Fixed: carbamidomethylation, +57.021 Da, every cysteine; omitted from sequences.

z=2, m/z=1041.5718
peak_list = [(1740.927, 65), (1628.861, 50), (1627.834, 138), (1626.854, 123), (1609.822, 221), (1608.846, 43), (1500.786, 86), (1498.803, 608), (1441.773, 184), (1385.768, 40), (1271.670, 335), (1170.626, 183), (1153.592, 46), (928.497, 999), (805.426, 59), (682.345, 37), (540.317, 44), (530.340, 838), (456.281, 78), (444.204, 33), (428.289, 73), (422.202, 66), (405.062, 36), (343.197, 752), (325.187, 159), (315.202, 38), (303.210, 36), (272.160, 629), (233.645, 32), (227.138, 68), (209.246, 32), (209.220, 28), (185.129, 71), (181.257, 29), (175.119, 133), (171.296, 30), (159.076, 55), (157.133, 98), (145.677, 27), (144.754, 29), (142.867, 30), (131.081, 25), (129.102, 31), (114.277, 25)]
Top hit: SAIAIQGGLTELPWDGGLKR
Assignment confidence: 99%
Other contenders: none
Theoretical neutral mass: 2081.1269 Da
Share of listed intensity explained: 86%
Bond coverage: 13 of 19
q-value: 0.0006
Ions assigned:
mz,ion
175.119,y1
303.210,y2
530.340,y5
928.497,y8
1170.626,y10
1271.670,y11
1441.773,y13
1498.803,y14
1626.854,y15
159.076,b2
272.160,b3
343.197,b4
456.281,b5
1609.822,b16
1153.592,y10-NH3
1608.846,y15-H2O
805.426,y15-NH3(2+)
325.187,b4-H2O
131.081,a2
315.202,a4
428.289,a5
157.133,int(AI-CO)
185.129,int(AI)

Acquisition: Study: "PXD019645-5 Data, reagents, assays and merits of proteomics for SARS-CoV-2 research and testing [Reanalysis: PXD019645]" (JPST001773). Proteins were digested with trypsin. Mass spectrometer: Orbitrap Fusion Lumos.